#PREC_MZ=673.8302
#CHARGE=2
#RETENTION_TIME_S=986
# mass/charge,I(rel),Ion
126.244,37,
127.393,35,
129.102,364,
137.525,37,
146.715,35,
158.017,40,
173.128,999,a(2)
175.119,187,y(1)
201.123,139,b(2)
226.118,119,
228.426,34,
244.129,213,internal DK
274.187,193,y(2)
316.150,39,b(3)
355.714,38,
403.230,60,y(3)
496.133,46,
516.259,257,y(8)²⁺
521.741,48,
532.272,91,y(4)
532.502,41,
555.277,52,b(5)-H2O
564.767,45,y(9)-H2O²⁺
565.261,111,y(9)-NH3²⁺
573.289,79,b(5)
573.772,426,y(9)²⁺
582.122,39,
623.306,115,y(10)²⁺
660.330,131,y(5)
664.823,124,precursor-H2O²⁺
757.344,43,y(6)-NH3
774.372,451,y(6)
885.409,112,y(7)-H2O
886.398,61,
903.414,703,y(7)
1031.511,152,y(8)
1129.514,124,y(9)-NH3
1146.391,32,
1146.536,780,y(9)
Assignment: TVDKENQEEVR
Chance of being right: 99%
Monoisotopic mass: 1345.6474 Da
Error: -1.1 ppm
Precursor neutral mass: 1345.646 Da

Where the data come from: Sampled organism(s): Marchantia polymorpha. The digest was prepared with trypsin. Acquisition details: instrument Orbitrap Exploris 480, fragmentation HCD.